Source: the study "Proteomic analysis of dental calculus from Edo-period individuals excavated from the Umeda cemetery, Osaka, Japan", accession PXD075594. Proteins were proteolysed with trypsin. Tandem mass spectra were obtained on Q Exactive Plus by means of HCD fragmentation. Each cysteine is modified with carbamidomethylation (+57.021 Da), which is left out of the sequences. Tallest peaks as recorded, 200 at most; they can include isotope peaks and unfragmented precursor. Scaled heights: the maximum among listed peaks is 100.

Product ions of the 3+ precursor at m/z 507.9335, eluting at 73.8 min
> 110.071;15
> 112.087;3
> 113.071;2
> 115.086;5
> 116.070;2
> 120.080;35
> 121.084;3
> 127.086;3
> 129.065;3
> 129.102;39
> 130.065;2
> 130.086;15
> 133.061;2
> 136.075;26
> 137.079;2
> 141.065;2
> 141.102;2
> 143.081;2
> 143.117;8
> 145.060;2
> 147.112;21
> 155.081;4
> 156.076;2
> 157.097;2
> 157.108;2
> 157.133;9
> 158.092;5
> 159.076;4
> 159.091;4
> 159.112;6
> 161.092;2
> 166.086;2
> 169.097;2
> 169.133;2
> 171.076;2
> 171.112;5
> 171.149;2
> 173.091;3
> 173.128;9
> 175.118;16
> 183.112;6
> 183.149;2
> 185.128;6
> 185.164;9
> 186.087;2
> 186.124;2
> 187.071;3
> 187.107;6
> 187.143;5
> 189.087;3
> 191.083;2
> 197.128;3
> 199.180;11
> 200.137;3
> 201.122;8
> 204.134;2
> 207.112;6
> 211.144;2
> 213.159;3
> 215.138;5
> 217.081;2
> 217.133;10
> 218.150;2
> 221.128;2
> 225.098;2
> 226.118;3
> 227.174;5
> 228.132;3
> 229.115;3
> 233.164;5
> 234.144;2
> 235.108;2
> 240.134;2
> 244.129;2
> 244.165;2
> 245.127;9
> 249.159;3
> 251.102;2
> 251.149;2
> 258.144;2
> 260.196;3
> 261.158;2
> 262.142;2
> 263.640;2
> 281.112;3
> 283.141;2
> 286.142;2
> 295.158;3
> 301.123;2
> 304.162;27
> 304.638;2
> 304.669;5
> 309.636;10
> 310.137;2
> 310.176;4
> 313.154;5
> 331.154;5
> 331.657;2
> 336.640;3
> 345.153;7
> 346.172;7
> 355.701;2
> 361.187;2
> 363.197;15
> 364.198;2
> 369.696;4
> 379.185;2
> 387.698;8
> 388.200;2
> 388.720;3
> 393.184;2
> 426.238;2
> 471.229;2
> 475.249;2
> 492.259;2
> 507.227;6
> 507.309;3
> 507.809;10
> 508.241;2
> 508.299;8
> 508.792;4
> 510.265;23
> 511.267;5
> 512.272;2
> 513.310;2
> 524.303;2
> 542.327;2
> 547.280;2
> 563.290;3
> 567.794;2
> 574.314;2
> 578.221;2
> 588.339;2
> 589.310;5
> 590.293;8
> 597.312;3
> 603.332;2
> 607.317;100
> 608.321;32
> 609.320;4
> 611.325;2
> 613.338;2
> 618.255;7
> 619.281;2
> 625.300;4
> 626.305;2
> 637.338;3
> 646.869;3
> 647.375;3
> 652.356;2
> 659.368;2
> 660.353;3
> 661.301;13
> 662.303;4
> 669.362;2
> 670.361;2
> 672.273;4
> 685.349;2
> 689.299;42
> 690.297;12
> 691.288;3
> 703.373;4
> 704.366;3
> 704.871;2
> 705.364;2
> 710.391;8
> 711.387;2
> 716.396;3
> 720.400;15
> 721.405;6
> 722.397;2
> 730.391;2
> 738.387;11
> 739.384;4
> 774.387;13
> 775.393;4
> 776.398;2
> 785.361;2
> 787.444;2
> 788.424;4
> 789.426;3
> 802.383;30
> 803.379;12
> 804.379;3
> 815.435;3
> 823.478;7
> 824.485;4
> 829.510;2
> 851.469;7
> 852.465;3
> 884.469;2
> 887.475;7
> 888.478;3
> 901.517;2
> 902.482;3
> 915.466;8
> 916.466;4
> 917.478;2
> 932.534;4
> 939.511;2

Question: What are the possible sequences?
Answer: NAREM[Oxidation]ALLPFTSR
Est. probability: 0.99

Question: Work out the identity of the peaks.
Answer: Imm-R-NH3 112.087 | Imm-F 120.080 | Imm-F 13C 121.084 | y1-H2O 157.108 | AL-CO internal 157.133 | a2 158.092 | TS-CO internal 161.092 | TS-H2O internal 171.076 | y1 175.118 | LP-CO internal 183.149 | AL internal 185.128 | b2 186.087 | TS internal 189.087 | LL-CO internal 199.180 | LP internal 211.144 | PF-CO internal 217.133 | LL internal 227.174 | PF internal 245.127 | y5-H2O^2 295.158 | b5-NH3^2 301.123 | y5^2 304.162 | b5^2 309.636 | b5^2 13C 310.137 | b6-NH3^2 336.640 | b6^2 345.153 | y3-NH3 346.172 | y3 363.197 | y3 13C 364.198 | b7-NH3^2 393.184 | b4 471.229 | y4-H2O 492.259 | y4 510.265 | y4 13C 511.267 | y4 13C2 512.272 | y5-H2O 589.310 | y5-NH3 590.293 | y5 607.317 | y5 13C 608.321 | y5 13C2 609.320 | b6-CH4SO 625.300 | b6-CH4SO 13C 626.305 | a6 661.301 | a6 13C 662.303 | b6-NH3 672.273 | b6 689.299 | b6 13C 690.297 | y6-NH3 703.373 | y12^2 704.366 | y12^2 13C 704.871 | y6 720.400 | y6 13C 721.405 | b7-CH4SO 738.387 | b7-CH4SO 13C 739.384 | a7 774.387 | a7 13C 775.393 | a7 13C2 776.398 | b7-NH3 785.361 | b7 802.383 | b7 13C 803.379 | b7 13C2 804.379 | b8-CH4SO 851.469 | b8-CH4SO 13C 852.465 | a8 887.475 | a8 13C 888.478 | b8 915.466 | b8 13C 916.466

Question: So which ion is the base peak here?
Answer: For m/z 607.317, the assignment is y5: the last 5 residues (PFTSR), charge 1+.